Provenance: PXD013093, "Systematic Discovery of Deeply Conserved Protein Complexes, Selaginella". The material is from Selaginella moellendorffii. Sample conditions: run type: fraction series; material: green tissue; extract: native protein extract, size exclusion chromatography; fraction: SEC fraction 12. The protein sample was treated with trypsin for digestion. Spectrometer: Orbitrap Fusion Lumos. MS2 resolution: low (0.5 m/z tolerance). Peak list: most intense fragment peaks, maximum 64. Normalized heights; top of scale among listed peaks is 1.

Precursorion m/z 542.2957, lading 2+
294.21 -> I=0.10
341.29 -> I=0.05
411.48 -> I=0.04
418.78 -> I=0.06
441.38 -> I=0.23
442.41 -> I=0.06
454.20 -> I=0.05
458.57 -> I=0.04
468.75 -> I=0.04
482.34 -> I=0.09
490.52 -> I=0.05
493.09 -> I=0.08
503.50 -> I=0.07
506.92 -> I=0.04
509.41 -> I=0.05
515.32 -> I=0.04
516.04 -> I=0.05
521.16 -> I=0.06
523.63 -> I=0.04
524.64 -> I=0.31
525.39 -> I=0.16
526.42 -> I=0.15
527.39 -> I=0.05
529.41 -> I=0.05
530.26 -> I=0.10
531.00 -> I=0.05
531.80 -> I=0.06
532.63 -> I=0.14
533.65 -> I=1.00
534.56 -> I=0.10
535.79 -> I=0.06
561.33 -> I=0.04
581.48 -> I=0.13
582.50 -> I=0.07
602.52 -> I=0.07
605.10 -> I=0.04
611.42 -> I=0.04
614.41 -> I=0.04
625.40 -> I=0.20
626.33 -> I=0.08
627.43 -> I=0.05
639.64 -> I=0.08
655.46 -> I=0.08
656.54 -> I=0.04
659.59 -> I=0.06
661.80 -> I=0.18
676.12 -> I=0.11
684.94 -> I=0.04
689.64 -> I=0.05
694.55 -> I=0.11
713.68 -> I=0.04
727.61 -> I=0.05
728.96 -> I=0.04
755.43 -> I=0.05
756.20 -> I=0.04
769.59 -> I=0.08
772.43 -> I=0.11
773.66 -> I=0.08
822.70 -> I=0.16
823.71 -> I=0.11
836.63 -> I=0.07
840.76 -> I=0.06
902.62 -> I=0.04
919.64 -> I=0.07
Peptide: FNQIVSTFK (confidence 99%)
Formula: C51H78N12O14 | Theoretical neutral mass: 1082.5760 Da | Precursor error: +0.7 ppm | Intensity explained: 31%
Marked peaks: 294.21 y2; 482.34 y4; 503.50 b4; 533.65 prec-H2O^2+; 581.48 y5; 602.52 b5; 694.55 y6; 772.43 b7-H2O; 822.70 y7